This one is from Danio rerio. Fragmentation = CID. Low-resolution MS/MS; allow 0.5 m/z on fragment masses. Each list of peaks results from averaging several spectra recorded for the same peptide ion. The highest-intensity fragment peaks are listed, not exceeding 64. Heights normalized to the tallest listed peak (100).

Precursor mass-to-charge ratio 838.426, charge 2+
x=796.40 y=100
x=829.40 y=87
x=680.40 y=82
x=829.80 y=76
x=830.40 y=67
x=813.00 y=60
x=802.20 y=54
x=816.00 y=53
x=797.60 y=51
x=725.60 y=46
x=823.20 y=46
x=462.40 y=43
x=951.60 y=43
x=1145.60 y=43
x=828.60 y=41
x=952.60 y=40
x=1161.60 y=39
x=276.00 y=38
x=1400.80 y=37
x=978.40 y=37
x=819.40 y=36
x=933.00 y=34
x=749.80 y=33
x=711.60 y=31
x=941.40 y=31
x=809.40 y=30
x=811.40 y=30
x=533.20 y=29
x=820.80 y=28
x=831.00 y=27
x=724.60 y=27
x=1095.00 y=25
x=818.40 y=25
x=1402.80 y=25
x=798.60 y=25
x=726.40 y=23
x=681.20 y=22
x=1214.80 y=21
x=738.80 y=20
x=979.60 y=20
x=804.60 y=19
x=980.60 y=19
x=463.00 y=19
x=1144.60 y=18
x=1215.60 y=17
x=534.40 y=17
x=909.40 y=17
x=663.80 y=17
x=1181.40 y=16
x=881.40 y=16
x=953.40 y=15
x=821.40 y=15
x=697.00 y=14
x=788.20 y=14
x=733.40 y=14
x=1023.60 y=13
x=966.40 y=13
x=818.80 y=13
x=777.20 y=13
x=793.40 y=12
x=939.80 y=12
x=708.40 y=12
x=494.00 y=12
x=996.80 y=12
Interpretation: E(-18.01)TSTNPIASIFAWTR
Conf.: confident, 99%
Not ruled out: n/a
Elemental formula: C76H114N20O23; Monoisotopic mass: 1674.8366 Da; Share of listed intensity explained: 35%; Residues whose order the peaks leave open: E1-N5, P6-I7, T14-R15
Peak annotations:
276.00: y2
462.40: y3
533.20: y4
680.40: y5
708.40: b7-NH3
725.60: b7
726.40: b7 M+1
793.40: y6
796.40: b8
797.60: b8 M+1
829.40: parent-H2O++
951.60: y8
996.80: b10
1144.60: y10-NH3
1161.60: y10
1214.80: b12
1400.80: b13